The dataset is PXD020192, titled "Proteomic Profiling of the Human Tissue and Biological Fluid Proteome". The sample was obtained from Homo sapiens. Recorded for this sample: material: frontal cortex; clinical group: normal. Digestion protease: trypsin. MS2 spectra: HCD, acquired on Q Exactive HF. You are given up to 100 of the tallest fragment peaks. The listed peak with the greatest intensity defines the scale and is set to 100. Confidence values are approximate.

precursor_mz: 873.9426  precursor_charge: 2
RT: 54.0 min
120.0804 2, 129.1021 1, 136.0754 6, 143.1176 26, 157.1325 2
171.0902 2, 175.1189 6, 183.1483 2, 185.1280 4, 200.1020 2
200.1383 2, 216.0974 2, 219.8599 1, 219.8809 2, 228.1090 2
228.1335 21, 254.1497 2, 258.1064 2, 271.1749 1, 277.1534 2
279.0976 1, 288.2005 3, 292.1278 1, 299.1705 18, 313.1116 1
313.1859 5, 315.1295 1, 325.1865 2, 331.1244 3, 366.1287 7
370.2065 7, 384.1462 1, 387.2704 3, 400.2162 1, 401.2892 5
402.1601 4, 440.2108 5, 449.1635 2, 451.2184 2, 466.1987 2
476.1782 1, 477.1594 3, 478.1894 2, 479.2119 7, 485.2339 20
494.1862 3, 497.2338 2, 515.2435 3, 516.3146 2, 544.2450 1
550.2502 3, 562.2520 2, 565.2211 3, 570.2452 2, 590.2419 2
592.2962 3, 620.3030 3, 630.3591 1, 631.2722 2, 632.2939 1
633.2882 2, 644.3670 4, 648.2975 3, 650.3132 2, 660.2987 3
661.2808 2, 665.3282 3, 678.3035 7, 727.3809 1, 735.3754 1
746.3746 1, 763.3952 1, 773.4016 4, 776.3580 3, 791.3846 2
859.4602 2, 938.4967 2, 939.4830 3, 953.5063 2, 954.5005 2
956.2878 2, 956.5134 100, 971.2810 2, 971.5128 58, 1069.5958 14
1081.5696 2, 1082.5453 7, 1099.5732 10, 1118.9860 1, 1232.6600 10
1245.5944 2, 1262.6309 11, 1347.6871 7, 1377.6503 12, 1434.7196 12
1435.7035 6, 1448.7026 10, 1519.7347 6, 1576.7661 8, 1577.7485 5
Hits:
1. (+57.02)-IGAADYQPTEQDILR	85%
Modifications: carbamidomethylation on the N-terminus | Elemental formula: C75H119N21O27 | Monoisotopic mass: 1745.8584 Da | Precursor mass error: +7.0 ppm | Matched intensity: 48% | Taxon: Homo sapiens | Measured neutral mass: 1745.871 Da | Order not shown by the fragments: P8-T9
What each peak is:
175.12 y1
288.20 y2
401.29 y3
516.31 y4
644.37 y5
773.40 y6
971.51 y8
1099.57 y9
1262.63 y10
1377.65 y11
1448.70 y12
1519.73 y13
1576.77 y14
228.13 b2
299.17 b3
370.21 b4
485.23 b5
648.30 b6
776.36 b7
953.51 y8-H2O
954.50 y8-NH3
1081.57 y9-H2O
1082.55 y9-NH3
1245.59 y10-NH3
143.12 a1
200.14 a2
271.17 a3
620.30 a6
200.10 internal-GAA
258.11 internal-EQ
279.10 internal-DY
292.13 internal-YQ
315.13 internal-GAAD
478.19 internal-ADYQ
136.08 Y immonium